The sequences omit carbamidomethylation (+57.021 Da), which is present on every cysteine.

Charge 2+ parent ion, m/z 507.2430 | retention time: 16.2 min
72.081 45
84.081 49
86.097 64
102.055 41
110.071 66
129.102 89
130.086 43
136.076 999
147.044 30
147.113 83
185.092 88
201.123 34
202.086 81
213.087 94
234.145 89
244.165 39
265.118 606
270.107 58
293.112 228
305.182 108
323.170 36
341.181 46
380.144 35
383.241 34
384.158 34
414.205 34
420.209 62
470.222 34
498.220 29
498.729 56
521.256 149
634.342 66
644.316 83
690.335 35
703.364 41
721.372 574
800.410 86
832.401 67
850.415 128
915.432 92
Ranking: {"YESLTDASK": "high"}
Chemical formula: C43H68N10O18
Calculated mass: 1012.4713 Da
Precursor error: +0.1 ppm
Protein: Heat shock protein 83 (NEZAVI_LOCUS10328, A0A9P0HG98)
Protein positions: 54-62
Protein's organism: Nezara viridula
Precursor neutral mass: 1012.471 Da
Peak labels: y1 = 147.11, y2 = 234.15, y3 = 305.18, y4 = 420.21, y5 = 521.26, y6 = 634.34, y7 = 721.37, y8 = 850.42, b2 = 293.11, b3 = 380.14, y1-H2O = 129.10, y1-NH3 = 130.09, y7-H2O = 703.36, y8-H2O = 832.40, a2 = 265.12, parent-NH3²⁺ = 498.73, internal-SL = 201.12, imm(K-NH3) = 84.08, imm(L/I) = 86.10, imm(E) = 102.06, imm(Y) = 136.08

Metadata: Source organism: Nezara viridula. Experimental condition: material: salivary glands; sex and stage: mature female; extract: soluble protein extract, trypsin digest. Protease for the digest: trypsin. Acquisition instrument: Q Exactive Plus.